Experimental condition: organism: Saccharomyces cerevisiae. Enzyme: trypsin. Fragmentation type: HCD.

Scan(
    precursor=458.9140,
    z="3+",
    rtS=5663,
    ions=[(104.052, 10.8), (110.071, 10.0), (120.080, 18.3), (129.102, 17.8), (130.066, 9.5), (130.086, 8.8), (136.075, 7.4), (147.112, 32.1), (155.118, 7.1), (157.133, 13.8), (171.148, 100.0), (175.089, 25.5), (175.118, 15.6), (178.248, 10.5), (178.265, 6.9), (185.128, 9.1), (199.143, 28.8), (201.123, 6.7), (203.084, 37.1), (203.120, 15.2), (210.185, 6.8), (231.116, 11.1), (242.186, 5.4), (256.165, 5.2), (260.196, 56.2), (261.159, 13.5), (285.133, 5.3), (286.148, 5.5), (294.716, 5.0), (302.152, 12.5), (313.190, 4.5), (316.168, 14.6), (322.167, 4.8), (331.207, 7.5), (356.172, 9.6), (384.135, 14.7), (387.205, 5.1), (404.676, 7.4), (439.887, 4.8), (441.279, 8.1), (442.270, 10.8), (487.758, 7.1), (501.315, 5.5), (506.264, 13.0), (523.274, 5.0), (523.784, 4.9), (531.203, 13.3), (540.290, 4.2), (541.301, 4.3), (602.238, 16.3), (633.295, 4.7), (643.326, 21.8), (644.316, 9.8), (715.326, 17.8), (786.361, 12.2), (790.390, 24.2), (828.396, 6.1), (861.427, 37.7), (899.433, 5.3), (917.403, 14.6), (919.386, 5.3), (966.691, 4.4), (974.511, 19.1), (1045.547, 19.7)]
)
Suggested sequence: VVMALAFHMDIK [99%]
Chemical formula: C63H103N15O15S2 | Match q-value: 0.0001 | Observed mass: 1373.720 Da
Fragment annotation:
| m/z | ion |
|---|---|
| 171.148 | a2 |
| 260.196 | y2 |
| 861.427 | y7 |
| 203.084 | int(MA) |
| 147.112 | y1 |
| 199.143 | b2 |
| 175.089 | int(MA-CO) |
| 790.390 | y6 |
| 643.326 | y5 |
| 1045.547 | y9 |
| 974.511 | y8 |
| 120.080 | imm. F |
| 129.102 | y1-H2O |
| 203.120 | int(VM-CO) |
| 384.135 | int(HMD) |
| 316.168 | int(MAL) |
| 157.133 | int(AL-CO) |
| 531.203 | int(FHMD) |
| 506.264 | y4 |
| 302.152 | int(VMA) |
| 231.116 | int(VM) |
| 104.052 | imm. M |
| 110.071 | imm. H |
| 356.172 | int(AFH) |
| 185.128 | int(AL) |
| 130.086 | y1-NH3 |
| 487.758 | y8^2 |
| 242.186 | y2-H2O |
| 285.133 | int(FH) |
| 256.165 | int(ALA) |
| 387.205 | int(MALA) |
| 523.274 | y9^2 |
| 322.167 | y5^2 |